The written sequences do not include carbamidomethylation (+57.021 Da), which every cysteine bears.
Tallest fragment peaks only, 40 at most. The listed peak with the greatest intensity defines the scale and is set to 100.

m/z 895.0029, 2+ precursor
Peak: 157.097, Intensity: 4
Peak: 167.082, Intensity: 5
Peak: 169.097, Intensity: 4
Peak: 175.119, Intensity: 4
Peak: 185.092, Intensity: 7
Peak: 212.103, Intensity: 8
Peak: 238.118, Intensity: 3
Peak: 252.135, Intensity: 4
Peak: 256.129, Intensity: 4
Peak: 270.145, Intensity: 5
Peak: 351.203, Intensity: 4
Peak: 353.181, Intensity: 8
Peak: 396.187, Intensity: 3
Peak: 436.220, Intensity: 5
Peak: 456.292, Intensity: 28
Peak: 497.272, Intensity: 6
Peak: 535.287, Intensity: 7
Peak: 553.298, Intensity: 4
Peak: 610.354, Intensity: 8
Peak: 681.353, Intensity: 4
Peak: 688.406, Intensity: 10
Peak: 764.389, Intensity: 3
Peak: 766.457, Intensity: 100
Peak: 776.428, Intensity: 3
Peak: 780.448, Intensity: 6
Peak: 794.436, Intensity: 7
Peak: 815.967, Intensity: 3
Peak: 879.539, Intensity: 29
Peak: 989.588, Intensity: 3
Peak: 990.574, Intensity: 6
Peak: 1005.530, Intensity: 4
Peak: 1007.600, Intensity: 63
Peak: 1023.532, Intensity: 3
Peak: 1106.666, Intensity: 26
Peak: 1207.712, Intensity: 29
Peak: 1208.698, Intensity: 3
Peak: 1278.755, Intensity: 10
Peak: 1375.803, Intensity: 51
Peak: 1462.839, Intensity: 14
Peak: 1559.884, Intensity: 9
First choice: ASAPSPATVQLPNVPLAR (99%)
Modified residues: none; Calculated monoisotopic mass: 1787.9894 Da; Share of listed intensity explained: 92%; Backbone bonds with an ion: 12 of 17; Protein match: 4-hydroxyphenylpyruvate dioxygenase (SMACR_02511, A0A8S8ZMY4); Protein's organism: Sordaria macrospora; Residues whose order the peaks leave open: A1-S2, P12-V14, P15-A17
Assigned peaks:
- 157.097: int. PS-CO
- 167.082: int. PS-H2O
- 169.097: int. AP
- 175.119: y1
- 185.092: int. PS
- 212.103: b3-H2O
- 238.118: int. SAP-H2O
- 252.135: int. PAT-H2O
- 256.129: int. SAP
- 270.145: int. PAT
- 353.181: int. APSP
- 396.187: b5-H2O
- 456.292: y4
- 497.272: int. PATVQ
- 553.298: int. PSPATV
- 610.354: int. PATVQL
- 688.406: y13(2+)
- 764.389: b9-H2O
- 766.457: y7
- 780.448: y15(2+)
- 815.967: y16(2+)
- 879.539: y8
- 990.574: y9-NH3
- 1005.530: b11-H2O
- 1007.600: y9
- 1106.666: y10
- 1207.712: y11
- 1278.755: y12
- 1375.803: y13
- 1462.839: y14
- 1559.884: y15

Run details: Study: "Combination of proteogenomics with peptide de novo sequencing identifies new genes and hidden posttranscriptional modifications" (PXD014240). The sample comes from Sordaria macrospora. Experimental condition: strain: R19027 (wild type); genotype: wild type; genome: PRJNA391581; material: mycelium; time: 7 days; medium: BMM liquid medium; method: trypsin digestion, pH 8. Digestion protease: trypsin.